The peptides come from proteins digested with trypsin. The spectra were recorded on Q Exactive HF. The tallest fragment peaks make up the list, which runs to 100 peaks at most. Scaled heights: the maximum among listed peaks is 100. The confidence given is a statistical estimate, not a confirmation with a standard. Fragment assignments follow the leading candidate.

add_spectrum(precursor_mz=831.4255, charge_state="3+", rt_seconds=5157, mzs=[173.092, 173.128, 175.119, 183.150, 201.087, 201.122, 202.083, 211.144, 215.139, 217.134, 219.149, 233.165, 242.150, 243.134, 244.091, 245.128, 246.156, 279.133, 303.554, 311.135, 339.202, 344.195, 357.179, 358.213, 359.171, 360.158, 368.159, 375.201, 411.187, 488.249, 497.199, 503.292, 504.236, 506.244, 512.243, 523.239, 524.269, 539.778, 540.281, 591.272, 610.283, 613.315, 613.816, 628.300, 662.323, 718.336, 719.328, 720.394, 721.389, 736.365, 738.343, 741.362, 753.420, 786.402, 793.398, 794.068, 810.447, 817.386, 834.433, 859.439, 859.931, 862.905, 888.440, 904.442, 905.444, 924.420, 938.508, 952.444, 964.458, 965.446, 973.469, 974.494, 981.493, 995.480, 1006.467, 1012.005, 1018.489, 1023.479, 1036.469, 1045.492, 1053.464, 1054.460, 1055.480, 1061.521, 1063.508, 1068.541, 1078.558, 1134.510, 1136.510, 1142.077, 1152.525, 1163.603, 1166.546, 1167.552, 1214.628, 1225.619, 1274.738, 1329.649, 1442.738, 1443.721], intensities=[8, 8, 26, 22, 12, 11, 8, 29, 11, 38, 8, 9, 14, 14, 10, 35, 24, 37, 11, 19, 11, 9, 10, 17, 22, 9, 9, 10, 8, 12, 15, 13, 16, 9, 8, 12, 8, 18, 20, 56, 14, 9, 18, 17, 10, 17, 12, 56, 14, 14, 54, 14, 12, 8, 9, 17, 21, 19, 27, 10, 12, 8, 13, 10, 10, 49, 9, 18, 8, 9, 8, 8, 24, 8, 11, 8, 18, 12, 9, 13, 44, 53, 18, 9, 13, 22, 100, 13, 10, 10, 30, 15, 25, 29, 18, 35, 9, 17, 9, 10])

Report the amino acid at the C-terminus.
Arginine, symbol R.

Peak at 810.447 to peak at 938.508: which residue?
Measured gap 128.061 versus residue mass 128.059: a match to glutamine (Q).

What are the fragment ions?
175.119 = y1, 183.150 = a2, 211.144 = b2, 358.213 = b3, 503.292 = y4, 810.447 = y7, 859.439 = y14^2, 905.444 = b8-17, 938.508 = y8, 981.493 = y16-17^2, 995.480 = b17^2, 1018.489 = y17^2, 1163.603 = b10, 1214.628 = y10, 1329.649 = y11, 1442.738 = y12

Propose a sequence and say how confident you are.
LPFVGNFFQLDFEQGHLSLQR
P(correct): 99%
Other candidates: n/a
Likely interfering peptide: EAQGEILYSANFLEWFSEEAR, 3+, precursor 830.39. Ions: 201.087 = b2, 246.156 = y2, 591.272 = y5, 738.343 = y6, 904.442 = b8, 924.420 = y7, 1053.464 = y8, 1166.546 = y9